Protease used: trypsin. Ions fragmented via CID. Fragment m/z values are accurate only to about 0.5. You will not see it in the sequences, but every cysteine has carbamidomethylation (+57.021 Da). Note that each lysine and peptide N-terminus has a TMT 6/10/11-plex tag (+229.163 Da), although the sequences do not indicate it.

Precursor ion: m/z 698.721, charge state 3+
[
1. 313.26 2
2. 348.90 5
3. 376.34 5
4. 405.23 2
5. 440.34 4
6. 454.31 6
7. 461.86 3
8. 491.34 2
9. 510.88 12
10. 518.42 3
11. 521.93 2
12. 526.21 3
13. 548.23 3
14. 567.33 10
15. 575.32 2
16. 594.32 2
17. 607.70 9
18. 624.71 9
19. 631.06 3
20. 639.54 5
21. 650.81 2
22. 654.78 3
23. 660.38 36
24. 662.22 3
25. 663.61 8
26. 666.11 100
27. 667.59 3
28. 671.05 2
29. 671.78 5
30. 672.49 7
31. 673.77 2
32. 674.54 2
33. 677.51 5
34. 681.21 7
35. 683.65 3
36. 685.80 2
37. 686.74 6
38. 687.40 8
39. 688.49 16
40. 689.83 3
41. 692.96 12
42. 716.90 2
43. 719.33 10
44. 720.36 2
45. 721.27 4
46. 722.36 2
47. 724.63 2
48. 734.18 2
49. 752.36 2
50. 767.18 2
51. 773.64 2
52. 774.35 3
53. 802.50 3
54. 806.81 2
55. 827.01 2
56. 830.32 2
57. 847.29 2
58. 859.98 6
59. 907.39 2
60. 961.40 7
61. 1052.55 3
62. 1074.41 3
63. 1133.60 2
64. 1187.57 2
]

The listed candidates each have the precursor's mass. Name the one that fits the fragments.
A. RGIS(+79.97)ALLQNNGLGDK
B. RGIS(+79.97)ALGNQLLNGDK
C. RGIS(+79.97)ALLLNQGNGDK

The answer is C, RGIS(+79.97)ALLLNQGNGDK. Matches among the b and y ions: 17 for A, 15 for B and 23 for C.

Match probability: 99%
Annotation:
mz,ion
348.90,b5-H3PO4++
376.34,y1
454.31,b6++
461.86,b7-H3PO4++
510.88,b7++
518.42,b8-H3PO4++
548.23,y3
567.33,b8++
575.32,b9-H3PO4++
594.32,y9++
624.71,b9++
639.54,b10-H3PO4++
662.22,y4
666.11,precursor-H3PO4+++
688.49,b10++
692.96,precursor-H2O+++
716.90,b11++
719.33,y5
720.36,y5 isotope
802.50,b13++
847.29,y6
859.98,b14++
961.40,y7
1074.41,y8
1133.60,b8
1187.57,y9